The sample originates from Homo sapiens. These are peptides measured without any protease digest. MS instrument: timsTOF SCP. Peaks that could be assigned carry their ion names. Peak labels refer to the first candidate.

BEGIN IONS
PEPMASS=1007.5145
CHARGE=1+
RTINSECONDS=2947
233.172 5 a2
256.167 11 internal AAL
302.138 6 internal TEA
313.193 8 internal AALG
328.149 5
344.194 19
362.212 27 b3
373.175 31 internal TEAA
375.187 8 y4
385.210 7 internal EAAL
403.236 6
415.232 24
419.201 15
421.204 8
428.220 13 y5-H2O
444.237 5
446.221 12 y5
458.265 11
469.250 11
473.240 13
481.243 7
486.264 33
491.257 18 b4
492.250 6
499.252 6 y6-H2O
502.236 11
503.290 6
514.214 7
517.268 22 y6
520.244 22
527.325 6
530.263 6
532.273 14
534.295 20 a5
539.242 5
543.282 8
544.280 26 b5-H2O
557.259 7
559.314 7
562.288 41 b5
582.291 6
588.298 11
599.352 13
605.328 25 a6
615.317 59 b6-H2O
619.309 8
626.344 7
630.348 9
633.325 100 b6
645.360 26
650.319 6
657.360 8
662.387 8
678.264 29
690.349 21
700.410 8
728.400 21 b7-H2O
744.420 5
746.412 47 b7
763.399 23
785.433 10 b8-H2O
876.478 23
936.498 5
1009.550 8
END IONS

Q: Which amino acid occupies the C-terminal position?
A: That is alanine (A).

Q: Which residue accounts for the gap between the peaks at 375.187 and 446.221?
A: A residue mass of 71.037, that of alanine (A), matches the observed gap of 71.034.

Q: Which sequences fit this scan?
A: FLTEAALGDA
Chance of being right: 99%

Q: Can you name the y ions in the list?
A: y4, y5 and y6.

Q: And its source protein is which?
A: Tissue factor pathway inhibitor 2 (TFPI2, P48307), residues 15 to 24.

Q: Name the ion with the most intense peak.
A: m/z 633.325 is assigned as b6, that is, the first 6 residues (FLTEAA), charge 1+.